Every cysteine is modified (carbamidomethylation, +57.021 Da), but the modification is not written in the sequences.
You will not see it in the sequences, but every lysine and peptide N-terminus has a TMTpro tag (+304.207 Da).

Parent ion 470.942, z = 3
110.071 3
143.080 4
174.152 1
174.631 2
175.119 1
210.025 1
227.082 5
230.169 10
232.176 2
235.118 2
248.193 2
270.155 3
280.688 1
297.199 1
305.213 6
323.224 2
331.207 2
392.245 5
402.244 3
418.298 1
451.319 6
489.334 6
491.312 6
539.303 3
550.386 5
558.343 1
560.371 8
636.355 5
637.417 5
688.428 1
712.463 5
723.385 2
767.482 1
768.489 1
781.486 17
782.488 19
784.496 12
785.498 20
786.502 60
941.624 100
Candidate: LAAQSPHAVGR
Confidence in the match: 90%
Formula: C55[13C]7H104N18[15N]2O17
Monoisotopic mass: 1409.8064 Da
Matched intensity: 13%
Precursor neutral mass: 1409.804 Da
Order taken from the database: V9-G10
Annotated peaks: {"y1": 175.12, "y3": 331.21, "y4": 402.24, "y5": 539.30, "y5²⁺": 270.16, "y6": 636.36, "y7": 723.39, "b1": 418.30, "b2": 489.33, "b3": 560.37, "b4": 688.43, "Imm-H": 110.07, "tag ion": 305.21}

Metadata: The enzyme used for digestion was trypsin. The data come from Orbitrap Exploris 480. The software merged each recognised isotope cluster into one peak at charge 1.